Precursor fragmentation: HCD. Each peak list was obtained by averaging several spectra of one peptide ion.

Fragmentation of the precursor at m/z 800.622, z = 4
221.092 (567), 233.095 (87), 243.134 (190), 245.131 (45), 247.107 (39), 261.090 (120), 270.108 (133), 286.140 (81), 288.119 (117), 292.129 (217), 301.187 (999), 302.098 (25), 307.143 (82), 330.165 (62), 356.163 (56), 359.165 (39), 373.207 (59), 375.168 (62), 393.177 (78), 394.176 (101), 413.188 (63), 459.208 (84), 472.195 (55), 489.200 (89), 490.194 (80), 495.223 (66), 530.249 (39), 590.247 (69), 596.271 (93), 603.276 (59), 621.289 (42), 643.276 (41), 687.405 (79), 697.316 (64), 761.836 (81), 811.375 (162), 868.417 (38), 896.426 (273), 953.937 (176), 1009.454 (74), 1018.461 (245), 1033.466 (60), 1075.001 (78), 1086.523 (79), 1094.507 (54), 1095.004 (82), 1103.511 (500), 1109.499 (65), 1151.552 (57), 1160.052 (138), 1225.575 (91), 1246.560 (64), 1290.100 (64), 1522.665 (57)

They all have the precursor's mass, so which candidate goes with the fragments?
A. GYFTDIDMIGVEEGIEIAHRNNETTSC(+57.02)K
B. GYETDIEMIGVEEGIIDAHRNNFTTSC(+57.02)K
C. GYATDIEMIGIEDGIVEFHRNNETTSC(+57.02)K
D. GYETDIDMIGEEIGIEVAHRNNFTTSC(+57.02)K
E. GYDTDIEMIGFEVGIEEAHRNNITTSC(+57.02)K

Candidate C: GYATDIEMIGIEDGIVEFHRNNETTSC(+57.02)K. Matched fragment ions of the b and y series: 9 for A, 7 for B, 22 for C, 6 for D and 6 for E.

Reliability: secure, 99%
Marked peaks: 307.14 (y2 +C(+57.02)K), 394.18 (y3 +S), 495.22 (y4 +T), 596.27 (y5 +T), 1109.50 (y9), 1246.56 (y10 +H), 697.32 (y11 2+ +F), 1522.67 (y12 +E), 761.84 (y12 2+), 811.38 (y13 2+ +V), 896.43 (y15 2+ +GI), 953.94 (y16 2+ +D), 1018.46 (y17 2+ +E), 1075.00 (y18 2+ +I), 1103.51 (y19 2+ +G), 1160.05 (y20 2+ +I), 1225.58 (y21 2+ +M), 1290.10 (y22 2+ +E), 221.09 (b2 +GY), 292.13 (b3 +A), 393.18 (b4 +T), 621.29 (b6 +DI), 1009.45 (y17-H2O 2+), 1094.51 (y19-H2O 2+), 1095.00 (y19-NH3 2+), 375.17 (b4-H2O), 490.19 (b5-H2O), 603.28 (b6-H2O), 1033.47 (b10-H2O), 233.10 (internal EM-CO), 243.13 (internal IE), 245.13 (internal MI), 261.09 (internal EM), 270.11 (internal ATD-H2O), 286.14 (internal DGI), 288.12 (internal ATD), 302.10 (internal EDG), 330.17 (internal TDI), 459.21 (internal TDIE), 489.20 (internal DIEM)